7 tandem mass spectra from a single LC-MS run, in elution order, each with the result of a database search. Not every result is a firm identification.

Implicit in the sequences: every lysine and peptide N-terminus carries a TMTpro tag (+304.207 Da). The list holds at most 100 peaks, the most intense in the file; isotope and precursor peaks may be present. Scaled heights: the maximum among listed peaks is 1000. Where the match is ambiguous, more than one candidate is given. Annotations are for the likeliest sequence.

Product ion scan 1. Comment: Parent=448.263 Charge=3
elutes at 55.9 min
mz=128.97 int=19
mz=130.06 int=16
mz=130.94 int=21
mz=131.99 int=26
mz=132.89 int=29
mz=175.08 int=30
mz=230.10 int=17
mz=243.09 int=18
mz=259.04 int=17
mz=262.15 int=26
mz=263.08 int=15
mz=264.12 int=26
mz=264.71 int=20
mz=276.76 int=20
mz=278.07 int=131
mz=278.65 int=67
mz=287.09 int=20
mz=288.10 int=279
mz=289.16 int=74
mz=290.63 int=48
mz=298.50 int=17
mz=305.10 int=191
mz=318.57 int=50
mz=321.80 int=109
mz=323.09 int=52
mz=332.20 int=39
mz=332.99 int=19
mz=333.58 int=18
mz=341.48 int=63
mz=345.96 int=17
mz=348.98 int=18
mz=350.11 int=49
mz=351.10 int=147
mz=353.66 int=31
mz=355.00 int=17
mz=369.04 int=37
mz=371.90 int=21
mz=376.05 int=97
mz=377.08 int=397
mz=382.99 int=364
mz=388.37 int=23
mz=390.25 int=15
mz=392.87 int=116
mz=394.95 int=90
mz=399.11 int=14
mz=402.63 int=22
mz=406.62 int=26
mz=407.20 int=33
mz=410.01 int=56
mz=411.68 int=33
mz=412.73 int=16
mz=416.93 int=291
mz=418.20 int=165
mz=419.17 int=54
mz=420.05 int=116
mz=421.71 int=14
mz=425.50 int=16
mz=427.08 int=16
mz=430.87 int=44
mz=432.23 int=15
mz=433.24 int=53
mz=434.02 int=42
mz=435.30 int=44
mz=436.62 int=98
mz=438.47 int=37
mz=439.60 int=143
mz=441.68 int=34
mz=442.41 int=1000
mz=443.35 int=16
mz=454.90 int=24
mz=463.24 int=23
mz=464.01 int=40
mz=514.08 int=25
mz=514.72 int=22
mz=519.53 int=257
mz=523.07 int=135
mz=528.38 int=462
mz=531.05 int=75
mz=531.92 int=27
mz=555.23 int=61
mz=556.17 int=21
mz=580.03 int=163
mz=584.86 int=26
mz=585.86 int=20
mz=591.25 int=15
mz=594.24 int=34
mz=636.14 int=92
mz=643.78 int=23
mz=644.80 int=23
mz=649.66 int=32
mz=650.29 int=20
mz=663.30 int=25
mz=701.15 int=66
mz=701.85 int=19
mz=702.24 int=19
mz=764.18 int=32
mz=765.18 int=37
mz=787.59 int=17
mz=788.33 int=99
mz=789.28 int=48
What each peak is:
| m/z | ion |
|---|---|
| 175.08 | y1 |
| 288.10 | y2 |
| 351.10 | y6^2+ |
| 788.33 | y7 |
| 394.95 | y7^2+ |
| 418.20 | b1 |
| 555.23 | b2 |
| 278.07 | b2^2+ |
| 321.80 | b3^2+ |
| 350.11 | b4^2+ |
| 406.62 | b5^2+ |
| 528.38 | b7^2+ |
| 442.41 | prec-H2O^3+ |
| 419.17 | b1 13C |
| 556.17 | b2 13C |
| 789.28 | y7 13C |
Matches: {"LHSGLNEIR": "near certain"}
PTMs: only the fixed ones
Explained intensity: 38%
From protein: Gp8.1 (8.1, B6V2P3)

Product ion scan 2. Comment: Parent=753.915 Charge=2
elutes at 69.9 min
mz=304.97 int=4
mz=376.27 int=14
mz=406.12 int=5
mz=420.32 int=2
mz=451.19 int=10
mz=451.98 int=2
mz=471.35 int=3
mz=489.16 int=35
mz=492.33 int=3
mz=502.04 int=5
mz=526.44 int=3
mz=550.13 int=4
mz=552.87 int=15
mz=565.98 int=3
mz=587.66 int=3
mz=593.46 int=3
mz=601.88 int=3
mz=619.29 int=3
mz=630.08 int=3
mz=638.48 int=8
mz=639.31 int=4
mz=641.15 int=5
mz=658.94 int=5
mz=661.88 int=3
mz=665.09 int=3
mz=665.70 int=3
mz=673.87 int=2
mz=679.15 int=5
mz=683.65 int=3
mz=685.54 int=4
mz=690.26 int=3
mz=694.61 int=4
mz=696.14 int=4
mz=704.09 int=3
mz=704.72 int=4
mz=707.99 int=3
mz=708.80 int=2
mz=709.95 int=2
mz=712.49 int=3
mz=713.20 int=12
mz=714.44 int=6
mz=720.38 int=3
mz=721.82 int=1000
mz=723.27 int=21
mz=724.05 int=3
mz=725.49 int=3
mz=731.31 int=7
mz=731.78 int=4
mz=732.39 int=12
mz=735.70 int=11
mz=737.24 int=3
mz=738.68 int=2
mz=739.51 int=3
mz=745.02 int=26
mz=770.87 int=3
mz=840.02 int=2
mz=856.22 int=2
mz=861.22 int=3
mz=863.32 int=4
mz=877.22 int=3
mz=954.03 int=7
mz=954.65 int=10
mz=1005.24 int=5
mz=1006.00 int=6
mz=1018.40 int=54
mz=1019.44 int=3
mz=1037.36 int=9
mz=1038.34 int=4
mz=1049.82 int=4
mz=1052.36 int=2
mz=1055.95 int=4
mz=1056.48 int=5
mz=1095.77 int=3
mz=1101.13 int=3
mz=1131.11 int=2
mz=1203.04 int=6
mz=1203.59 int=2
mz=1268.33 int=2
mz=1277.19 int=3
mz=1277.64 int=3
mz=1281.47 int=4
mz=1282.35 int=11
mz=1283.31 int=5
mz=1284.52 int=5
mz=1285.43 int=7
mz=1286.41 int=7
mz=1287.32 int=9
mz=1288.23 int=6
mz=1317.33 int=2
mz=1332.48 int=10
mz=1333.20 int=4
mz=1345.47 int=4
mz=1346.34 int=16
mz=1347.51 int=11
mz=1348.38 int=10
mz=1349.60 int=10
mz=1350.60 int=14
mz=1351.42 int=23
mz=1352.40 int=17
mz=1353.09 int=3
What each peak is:
| m/z | ion |
|---|---|
| 745.02 | prec-H2O^2+ |
Matches: {"TM(+15.99)PNIQVVER": "toss-up"}

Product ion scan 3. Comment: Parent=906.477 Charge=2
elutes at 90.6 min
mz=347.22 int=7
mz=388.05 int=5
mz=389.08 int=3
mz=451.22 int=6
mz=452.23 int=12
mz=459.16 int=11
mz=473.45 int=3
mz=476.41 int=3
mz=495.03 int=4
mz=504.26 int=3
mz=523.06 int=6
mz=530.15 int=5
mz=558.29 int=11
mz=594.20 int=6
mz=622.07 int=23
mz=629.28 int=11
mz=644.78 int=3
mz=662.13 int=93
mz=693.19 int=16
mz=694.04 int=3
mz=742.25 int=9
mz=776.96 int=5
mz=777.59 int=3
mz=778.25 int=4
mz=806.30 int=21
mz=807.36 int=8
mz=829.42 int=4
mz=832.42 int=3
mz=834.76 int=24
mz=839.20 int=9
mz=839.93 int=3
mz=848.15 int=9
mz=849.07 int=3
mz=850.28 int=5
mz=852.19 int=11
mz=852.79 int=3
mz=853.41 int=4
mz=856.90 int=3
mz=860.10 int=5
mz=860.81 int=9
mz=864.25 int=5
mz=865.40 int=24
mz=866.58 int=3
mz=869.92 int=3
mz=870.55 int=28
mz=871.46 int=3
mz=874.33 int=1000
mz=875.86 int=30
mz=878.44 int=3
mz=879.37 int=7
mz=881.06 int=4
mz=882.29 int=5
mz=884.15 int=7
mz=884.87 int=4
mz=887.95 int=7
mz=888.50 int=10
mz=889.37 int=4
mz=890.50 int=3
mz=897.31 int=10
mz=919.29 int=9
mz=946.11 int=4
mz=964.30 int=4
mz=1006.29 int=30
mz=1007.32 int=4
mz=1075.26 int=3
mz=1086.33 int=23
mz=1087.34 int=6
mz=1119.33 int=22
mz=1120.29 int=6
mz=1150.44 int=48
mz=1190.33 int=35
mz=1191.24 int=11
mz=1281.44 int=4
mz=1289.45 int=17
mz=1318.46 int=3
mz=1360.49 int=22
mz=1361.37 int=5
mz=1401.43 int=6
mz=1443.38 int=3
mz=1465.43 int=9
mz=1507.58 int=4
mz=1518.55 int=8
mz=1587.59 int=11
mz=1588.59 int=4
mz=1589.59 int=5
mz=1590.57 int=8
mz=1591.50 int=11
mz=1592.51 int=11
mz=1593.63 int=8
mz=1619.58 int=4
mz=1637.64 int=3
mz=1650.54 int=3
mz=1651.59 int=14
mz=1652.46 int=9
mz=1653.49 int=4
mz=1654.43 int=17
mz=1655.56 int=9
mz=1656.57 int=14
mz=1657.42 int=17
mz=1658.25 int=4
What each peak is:
| m/z | ion |
|---|---|
| 662.13 | y6 |
| 1006.29 | y10 |
| 1119.33 | y11 |
| 1190.33 | y12 |
| 1360.49 | y14 |
| 622.07 | b3 |
| 806.30 | b5 |
| 1150.44 | b9 |
| 865.40 | a6 |
| 807.36 | b5 13C |
| 1007.32 | y10 13C |
| 1120.29 | y11 13C |
| 1191.24 | y12 13C |
| 1361.37 | y14 13C |
Matches: {"M(+15.99)AVALSAADSVETAR": "very likely"}
PTMs: oxidation on M1
Explained intensity: 18%

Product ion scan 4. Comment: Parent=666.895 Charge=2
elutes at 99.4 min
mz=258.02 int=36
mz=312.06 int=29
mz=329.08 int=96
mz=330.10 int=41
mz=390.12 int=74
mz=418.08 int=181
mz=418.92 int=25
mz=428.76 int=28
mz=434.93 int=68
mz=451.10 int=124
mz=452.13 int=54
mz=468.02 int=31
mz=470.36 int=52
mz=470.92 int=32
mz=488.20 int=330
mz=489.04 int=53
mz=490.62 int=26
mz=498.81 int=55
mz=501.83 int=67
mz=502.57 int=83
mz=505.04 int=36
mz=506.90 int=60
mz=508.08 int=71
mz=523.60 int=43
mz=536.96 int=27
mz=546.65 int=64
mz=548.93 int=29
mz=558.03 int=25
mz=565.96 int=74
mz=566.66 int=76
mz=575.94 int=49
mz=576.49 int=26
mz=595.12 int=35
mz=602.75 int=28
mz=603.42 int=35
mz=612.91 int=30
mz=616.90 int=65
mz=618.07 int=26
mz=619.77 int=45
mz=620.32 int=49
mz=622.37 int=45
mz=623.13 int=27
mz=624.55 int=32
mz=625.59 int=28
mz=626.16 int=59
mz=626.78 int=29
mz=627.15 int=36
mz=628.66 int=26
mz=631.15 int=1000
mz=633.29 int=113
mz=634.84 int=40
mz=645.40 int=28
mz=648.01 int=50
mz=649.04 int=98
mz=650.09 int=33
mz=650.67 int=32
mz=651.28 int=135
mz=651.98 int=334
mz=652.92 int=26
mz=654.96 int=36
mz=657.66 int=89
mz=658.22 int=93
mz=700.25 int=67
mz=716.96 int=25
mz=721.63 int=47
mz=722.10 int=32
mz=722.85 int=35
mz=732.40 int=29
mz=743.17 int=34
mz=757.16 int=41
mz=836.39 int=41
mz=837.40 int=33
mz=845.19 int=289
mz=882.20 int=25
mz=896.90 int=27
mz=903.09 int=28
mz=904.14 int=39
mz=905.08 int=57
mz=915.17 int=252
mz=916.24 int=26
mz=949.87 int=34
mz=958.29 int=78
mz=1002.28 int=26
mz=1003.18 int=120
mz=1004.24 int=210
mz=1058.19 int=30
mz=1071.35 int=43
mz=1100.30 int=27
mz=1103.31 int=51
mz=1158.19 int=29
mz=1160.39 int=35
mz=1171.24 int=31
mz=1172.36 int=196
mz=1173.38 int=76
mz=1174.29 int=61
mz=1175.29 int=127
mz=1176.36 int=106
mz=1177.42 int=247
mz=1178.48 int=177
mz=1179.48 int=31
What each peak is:
| m/z | ion |
|---|---|
| 488.20 | y4 |
| 700.25 | y6 |
| 757.16 | y7 |
| 915.17 | y9 |
| 418.08 | b1 |
| 505.04 | b2 |
| 633.29 | b4 |
| 845.19 | b6 |
| 958.29 | b7 |
| 1071.35 | b8 |
| 390.12 | a1 |
| 657.66 | prec-H2O^2+ |
| 418.92 | b1 13C |
| 489.04 | y4 13C |
| 916.24 | y9 13C |
Matches: {"ISAGPDLISR": "near certain"}
PTMs: only the fixed ones
Explained intensity: 22%

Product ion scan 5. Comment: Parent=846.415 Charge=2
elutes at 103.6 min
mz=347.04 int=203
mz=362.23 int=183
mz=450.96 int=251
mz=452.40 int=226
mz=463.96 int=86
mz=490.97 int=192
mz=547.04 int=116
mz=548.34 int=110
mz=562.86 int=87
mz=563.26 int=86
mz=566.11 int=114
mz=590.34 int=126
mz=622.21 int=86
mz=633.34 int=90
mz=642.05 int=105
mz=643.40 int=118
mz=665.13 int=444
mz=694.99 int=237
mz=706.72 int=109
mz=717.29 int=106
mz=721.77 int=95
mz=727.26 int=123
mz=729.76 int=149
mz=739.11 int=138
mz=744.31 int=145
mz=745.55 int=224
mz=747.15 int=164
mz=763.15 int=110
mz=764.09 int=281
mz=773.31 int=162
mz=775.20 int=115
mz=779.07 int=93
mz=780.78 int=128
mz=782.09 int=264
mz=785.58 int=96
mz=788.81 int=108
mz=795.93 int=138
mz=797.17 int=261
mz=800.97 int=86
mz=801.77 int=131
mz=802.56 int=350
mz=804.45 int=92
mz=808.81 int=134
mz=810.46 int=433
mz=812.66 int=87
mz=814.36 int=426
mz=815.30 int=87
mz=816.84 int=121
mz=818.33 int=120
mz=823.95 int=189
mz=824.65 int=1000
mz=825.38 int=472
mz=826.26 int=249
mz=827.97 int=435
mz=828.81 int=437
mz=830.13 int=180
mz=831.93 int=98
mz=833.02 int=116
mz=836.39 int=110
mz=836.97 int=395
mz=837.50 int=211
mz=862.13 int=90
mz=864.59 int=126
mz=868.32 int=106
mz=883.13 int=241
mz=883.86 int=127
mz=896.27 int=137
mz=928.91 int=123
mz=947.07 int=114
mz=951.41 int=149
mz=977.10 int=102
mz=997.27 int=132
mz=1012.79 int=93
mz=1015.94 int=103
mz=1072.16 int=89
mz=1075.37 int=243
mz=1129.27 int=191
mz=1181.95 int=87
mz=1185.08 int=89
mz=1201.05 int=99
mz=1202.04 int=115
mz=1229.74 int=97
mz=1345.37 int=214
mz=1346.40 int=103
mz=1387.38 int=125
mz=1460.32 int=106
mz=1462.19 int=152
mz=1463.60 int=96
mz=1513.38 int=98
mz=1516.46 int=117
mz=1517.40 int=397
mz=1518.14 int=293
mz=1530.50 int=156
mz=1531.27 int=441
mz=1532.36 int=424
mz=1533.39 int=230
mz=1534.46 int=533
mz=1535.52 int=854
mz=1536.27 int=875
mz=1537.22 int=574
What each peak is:
| m/z | ion |
|---|---|
| 347.04 | y3 |
| 562.86 | y5 |
| 896.27 | y8 |
| 997.27 | y9 |
| 490.97 | b2 |
| 694.99 | b4 |
| 883.13 | b6 |
| 1129.27 | b8 |
| 1345.37 | b10 |
| 1517.40 | b12 |
| 836.97 | prec-H2O^2+ |
| 1346.40 | b10 13C |
Matches: {"GEGFTSFVSEGDR": "very likely"}
PTMs: only the fixed ones
Explained intensity: 12%

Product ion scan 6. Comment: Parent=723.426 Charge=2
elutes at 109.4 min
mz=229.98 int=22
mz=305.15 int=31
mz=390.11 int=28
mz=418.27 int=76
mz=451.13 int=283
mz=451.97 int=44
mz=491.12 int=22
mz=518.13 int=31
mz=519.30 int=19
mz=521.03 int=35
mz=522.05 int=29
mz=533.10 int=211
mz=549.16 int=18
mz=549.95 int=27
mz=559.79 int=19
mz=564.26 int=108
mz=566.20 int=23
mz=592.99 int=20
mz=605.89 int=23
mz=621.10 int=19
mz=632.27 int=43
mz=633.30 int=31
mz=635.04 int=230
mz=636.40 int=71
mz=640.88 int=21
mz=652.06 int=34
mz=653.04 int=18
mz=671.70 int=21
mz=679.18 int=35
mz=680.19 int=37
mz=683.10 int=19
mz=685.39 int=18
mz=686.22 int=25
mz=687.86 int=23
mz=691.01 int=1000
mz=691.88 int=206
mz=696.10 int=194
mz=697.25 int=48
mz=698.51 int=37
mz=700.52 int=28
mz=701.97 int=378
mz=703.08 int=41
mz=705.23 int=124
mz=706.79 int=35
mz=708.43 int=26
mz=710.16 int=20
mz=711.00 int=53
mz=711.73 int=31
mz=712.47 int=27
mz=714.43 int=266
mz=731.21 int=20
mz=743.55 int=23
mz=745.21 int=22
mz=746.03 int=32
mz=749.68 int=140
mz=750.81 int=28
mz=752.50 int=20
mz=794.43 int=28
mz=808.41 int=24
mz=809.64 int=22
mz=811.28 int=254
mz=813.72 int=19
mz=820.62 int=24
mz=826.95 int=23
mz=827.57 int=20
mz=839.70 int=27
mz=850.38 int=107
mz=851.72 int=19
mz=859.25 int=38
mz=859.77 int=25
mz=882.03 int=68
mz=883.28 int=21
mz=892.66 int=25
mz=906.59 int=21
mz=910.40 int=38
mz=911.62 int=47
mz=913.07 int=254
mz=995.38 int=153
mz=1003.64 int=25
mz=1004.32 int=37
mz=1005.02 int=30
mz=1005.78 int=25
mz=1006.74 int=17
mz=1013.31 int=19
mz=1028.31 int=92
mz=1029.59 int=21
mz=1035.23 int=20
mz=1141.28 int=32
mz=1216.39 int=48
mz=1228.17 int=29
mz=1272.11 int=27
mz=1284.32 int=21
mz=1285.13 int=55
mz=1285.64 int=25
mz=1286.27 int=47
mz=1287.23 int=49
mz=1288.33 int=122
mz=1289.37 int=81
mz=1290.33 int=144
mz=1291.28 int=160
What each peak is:
| m/z | ion |
|---|---|
| 451.13 | y1 |
| 564.26 | y2 |
| 635.04 | y3 |
| 913.07 | y5 |
| 1028.31 | y6 |
| 418.27 | b1 |
| 533.10 | b2 |
| 696.10 | b3 |
| 811.28 | b4 |
| 995.38 | b6 |
| 390.11 | a1 |
| 714.43 | prec-H2O^2+ |
| 451.97 | y1 13C |
| 697.25 | b3 13C |
Matches: {"IDYDAIK": "very likely"}
PTMs: only the fixed ones
Explained intensity: 32%

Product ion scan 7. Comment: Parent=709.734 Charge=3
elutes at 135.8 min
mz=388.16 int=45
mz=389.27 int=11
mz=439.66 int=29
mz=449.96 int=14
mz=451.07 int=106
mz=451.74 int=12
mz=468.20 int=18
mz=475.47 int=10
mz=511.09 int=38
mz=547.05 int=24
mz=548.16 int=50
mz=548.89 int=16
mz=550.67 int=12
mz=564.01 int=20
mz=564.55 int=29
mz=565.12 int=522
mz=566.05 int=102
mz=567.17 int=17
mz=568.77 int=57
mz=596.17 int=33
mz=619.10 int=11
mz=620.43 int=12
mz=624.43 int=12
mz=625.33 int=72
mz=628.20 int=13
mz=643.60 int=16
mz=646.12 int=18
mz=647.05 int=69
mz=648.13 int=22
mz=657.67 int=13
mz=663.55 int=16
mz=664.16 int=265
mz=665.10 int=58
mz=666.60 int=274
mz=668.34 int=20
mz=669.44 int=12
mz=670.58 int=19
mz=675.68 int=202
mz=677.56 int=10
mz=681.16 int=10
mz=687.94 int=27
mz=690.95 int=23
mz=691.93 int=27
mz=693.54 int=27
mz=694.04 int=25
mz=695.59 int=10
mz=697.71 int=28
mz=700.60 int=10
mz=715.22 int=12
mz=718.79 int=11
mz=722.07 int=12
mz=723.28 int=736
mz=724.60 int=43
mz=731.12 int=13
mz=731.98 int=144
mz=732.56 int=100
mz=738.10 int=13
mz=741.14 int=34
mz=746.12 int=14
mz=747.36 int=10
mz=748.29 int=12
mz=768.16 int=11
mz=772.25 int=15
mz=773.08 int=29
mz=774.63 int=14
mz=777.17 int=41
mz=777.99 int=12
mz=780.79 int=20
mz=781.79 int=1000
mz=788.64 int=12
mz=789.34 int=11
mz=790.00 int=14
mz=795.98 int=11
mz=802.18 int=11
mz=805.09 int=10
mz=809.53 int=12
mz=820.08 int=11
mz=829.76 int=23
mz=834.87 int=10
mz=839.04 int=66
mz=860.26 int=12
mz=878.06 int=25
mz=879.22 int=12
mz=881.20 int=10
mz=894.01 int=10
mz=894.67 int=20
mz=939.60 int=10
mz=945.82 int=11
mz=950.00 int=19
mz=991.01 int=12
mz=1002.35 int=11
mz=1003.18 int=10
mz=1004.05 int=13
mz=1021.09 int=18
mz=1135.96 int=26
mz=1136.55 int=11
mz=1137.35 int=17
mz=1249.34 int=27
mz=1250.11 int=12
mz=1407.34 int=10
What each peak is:
| m/z | ion |
|---|---|
| 451.07 | y1 |
| 565.12 | y2 |
| 664.16 | y3 |
| 777.17 | y4 |
| 439.66 | y5^2+ |
| 511.09 | b7^2+ |
| 568.77 | b8^2+ |
| 1249.34 | b9 |
| 625.33 | b9^2+ |
| 675.68 | b10^2+ |
| 731.98 | b11^2+ |
| 781.79 | b12^2+ |
| 547.05 | y2-H2O |
| 548.16 | y2-NH3 |
| 666.60 | b10-H2O^2+ |
| 723.28 | b11-H2O^2+ |
| 829.76 | b13-H2O^2+ |
| 596.17 | a3 |
| 566.05 | y2 13C |
| 665.10 | y3 13C |
| 777.99 | y4 13C |
Matches: {"YVGPNDADITLVNK": "near certain"}
PTMs: only the fixed ones
Explained intensity: 72%

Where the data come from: Organism of origin: Bacillus phage SPO1. The study asks which proteins in Bacillus phage SPO1-infected cell lysate bind the bacterial immune signal 3′3′-cGAMP, as part of discovering the anti-CBASS protein Acb4. Lysates were incubated with buffer, 3′3′-cGAMP or 3′3′-cGG, heated across a temperature gradient, and the soluble proteins were compared by TMT-multiplexed proteome integral solubility alteration (PISA) proteomics. Infected lysate plus ligand (200 µM) heated 48–58 °C; soluble fraction reduced, alkylated, precipitated, trypsin/LysC digested, TMTpro 16-plex labelled, pooled, high-pH fractionated (6); Orbitrap Eclipse with FAIMS, 180-min nanoLC, SPS-MS3 quantification. Sample details: material: phage-infected cell lysate; extract: soluble protein after heat treatment (PISA); multiplexed conditions: buffer control, 3′3′-cGAMP 200 µM, 3′3′-cGG 200 µM; heat gradient 48–58 °C. The proteins had been digested by trypsin. Mass spectrometer Orbitrap Eclipse, fragmentation CID. Expect fragment mass errors of up to 0.5 m/z.